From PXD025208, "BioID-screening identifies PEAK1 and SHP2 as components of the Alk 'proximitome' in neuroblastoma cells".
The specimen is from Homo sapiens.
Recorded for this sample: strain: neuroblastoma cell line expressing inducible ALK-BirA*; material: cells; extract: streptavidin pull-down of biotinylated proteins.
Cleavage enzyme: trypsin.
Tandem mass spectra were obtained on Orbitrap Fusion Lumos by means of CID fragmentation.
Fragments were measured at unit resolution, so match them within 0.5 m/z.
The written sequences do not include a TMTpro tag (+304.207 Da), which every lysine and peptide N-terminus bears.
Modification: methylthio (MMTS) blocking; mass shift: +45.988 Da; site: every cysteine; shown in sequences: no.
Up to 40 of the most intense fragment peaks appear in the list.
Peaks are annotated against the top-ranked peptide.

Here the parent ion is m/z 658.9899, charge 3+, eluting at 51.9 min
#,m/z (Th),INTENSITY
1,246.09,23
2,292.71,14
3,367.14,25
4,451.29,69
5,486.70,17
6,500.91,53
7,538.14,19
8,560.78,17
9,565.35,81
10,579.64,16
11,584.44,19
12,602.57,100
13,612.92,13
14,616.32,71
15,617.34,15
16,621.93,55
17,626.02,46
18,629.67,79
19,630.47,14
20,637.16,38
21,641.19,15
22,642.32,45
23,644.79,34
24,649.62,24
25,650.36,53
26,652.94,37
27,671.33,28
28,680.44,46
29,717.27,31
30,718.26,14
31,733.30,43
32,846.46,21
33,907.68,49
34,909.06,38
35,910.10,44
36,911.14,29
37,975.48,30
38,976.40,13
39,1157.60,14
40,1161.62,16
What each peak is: 616.32 = y5; 717.27 = y6; 846.46 = y7; 975.48 = y8; 538.14 = y9++; 621.93 = y11++; 584.44 = b3; 292.71 = b3++; 733.30 = b4; 367.14 = b4++; 451.29 = b6++; 500.91 = b7++; 565.35 = b8++; 629.67 = b9++; 680.44 = b10++; 612.92 = y11-H2O++; 671.33 = b10-H2O++; 652.94 = parent-H2O+++; 617.34 = y5 iso1; 718.26 = y6 iso1; 976.40 = y8 iso1
Sequence: AHACPAVEETPMNVR
Confidence: 99%
Runners-up: none
Mods: only the fixed ones
Chemical formula: C76[13C]7H136N22[15N]2O25S3
Intensity explained: 55%
Bonds covered: 7 of 14
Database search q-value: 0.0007
Source protein: Melatonin-related receptor (GPR50, Q13585)
Residues: 352-366
Protein's organism: Homo sapiens
Observed mass: 1973.948 Da